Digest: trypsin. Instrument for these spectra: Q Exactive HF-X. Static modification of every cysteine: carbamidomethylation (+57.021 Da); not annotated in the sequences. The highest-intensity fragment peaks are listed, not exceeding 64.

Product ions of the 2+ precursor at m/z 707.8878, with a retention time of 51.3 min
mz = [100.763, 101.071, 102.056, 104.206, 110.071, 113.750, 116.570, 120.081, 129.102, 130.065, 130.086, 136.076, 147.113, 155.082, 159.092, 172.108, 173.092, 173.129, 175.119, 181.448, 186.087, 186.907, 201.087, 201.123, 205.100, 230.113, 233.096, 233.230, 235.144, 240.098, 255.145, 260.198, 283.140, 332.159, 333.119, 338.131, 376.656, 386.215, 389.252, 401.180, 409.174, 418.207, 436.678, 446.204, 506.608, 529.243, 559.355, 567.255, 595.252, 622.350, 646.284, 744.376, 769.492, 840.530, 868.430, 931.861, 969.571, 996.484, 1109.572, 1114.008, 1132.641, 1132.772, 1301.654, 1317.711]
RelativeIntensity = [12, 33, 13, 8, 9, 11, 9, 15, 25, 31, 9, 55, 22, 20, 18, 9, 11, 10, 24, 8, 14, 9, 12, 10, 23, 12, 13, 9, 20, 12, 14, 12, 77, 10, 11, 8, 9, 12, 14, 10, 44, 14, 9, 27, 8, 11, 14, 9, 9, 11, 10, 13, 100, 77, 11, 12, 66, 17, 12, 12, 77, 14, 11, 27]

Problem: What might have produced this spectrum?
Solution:
#1 PGQYEAPLGITLR - very high

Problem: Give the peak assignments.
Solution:
175.119	y1
389.252	y3
559.355	y5
769.492	y7
840.530	y8
969.571	y9
1132.641	y10
1317.711	y12
155.082	b2
283.140	b3
446.204	b4
646.284	b6
1109.572	b11-H2O
255.145	a3
418.207	a4
173.092	internal-EA-CO
186.087	internal-GQ
201.087	internal-EA
101.071	Q immonium
102.056	E immonium
136.076	Y immonium